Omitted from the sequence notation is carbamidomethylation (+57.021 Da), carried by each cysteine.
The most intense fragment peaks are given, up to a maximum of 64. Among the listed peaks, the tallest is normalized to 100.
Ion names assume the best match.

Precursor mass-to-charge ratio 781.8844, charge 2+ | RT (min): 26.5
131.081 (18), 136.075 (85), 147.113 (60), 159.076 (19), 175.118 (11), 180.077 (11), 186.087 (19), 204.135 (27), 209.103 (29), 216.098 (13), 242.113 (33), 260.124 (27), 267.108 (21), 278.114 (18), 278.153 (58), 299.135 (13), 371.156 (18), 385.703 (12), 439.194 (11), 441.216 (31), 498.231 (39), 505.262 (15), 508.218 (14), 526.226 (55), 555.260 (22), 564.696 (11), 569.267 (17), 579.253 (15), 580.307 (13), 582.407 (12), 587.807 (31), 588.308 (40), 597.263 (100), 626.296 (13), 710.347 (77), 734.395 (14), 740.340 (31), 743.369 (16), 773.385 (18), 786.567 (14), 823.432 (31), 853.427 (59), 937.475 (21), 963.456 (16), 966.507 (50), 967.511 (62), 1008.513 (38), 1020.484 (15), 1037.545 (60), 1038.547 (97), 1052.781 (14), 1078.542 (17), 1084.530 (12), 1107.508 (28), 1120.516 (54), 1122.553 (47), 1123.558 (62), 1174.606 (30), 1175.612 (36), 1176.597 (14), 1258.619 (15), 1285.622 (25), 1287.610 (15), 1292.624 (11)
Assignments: y1 +K 147.113; y2 +M 278.153; y3 +Y 441.216; y4 +N 555.260; y5 +A 626.296; y6 +N 740.340; y7 +L 853.427; y8 +I 966.507; y9 +A 1037.545; y10 +H 1174.606; y10^2 587.807; b2 +SA 159.076; b3 +T 260.124; b5 +EH 526.226; b6 +A 597.263; b7 +I 710.347; b8 +L 823.432; b9 +N 937.475; b10 +A 1008.513; b11 +N 1122.553; b12 +Y 1285.622; b3-H2O 242.113; b4-H2O 371.156; b5-H2O 508.218; b6-H2O 579.253; a2 131.081; a5 498.231; a6 569.267; int. NA 186.087; int. HA 209.103; int. EH 267.108; int. NY 278.114; int. ATEH 439.194; Imm-Y 136.075; y10^2 isotope 588.308; b11 isotope 1123.558; y10 isotope 1175.612
Best hit: SATEHAILNANYMK
Reliability: almost certain
Theoretical neutral mass: 1561.7559 Da | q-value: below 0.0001 | Neutral mass: 1561.754 Da | Order not fixed by the main ion series: S1-A2

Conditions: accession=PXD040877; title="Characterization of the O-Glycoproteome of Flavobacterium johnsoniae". Taxonomy: Flavobacterium johnsoniae UW101. Sample details: strain: UW101; extract: SDS-PAGE gel bands, trypsin digest. Protease used: trypsin. These spectra were measured on Orbitrap Fusion Lumos.